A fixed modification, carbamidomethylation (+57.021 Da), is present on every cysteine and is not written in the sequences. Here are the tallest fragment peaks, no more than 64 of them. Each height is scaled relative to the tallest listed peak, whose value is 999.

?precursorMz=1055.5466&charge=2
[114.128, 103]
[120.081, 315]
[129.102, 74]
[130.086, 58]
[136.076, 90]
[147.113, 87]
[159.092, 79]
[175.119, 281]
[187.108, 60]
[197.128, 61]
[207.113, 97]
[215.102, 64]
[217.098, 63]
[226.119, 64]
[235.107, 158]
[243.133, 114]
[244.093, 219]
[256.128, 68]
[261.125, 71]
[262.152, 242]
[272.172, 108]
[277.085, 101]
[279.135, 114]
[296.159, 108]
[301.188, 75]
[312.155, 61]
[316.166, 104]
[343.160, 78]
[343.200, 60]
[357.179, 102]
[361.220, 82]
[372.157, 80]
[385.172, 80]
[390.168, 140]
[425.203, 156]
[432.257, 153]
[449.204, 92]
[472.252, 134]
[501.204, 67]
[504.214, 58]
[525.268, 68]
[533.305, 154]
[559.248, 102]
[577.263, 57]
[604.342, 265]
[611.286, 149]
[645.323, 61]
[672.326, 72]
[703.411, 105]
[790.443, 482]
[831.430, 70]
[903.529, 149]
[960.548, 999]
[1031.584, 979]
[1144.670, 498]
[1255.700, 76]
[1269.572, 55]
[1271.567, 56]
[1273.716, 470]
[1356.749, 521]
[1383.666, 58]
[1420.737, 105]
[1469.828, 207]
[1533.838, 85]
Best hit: FSVDQLM(+15.99)ELAGLSVATAVSR (near certain, 99%)
Monoisotopic mass: 2109.0776 Da | Precursor mass error: +0.5 ppm | Share of listed intensity explained: 79% | Bonds covered: 17 of 19 | Order not shown by the fragments: F1-S2, V3-D4
Interpreted peaks: y1 +R at 175.119, y2 +S at 262.152, y3 +V at 361.220, y4 +A at 432.257, y5 +T at 533.305, y6 +A at 604.342, y7 +V at 703.411, y8 +S at 790.443, y9 +L at 903.529, y10 +G at 960.548, y11 +A at 1031.584, y12 +L at 1144.670, y13 +E at 1273.716, y14 +M(+15.99) at 1420.737, y15 +L at 1533.838, b2 +FS at 235.107, b4 +VD at 449.204, b5 +Q at 577.263, y13-H2O at 1255.700, y14-CH4SO at 1356.749, y15-CH4SO at 1469.828, b2-H2O at 217.098, b3-H2O at 316.166, b5-H2O at 559.248, a2 at 207.113, internal SV at 187.108, internal VD at 215.102, internal EL at 243.133, internal DQ at 244.093, internal LM(+15.99) at 261.125, internal M(+15.99)E at 277.085, internal VDQ at 343.160, internal VATA at 343.200, internal DQL at 357.179, internal LM(+15.99)E-H2O at 372.157, internal LM(+15.99)E at 390.168, internal DQLM(+15.99) at 504.214, immonium F at 120.081

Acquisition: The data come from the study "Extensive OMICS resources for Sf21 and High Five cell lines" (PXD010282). Species listed for the study: Spodoptera frugiperda and Trichoplusia ni. Conditions of this sample: strain: Sf21; material: cells; extract: tryptic peptides, high pH reversed-phase prefractionated; method: MaxQuant Andromeda peak list, HCD FTMS. Enzyme: trypsin. Peaks come from MaxQuant's processed lists, in which most multiply charged fragments are given as 1+.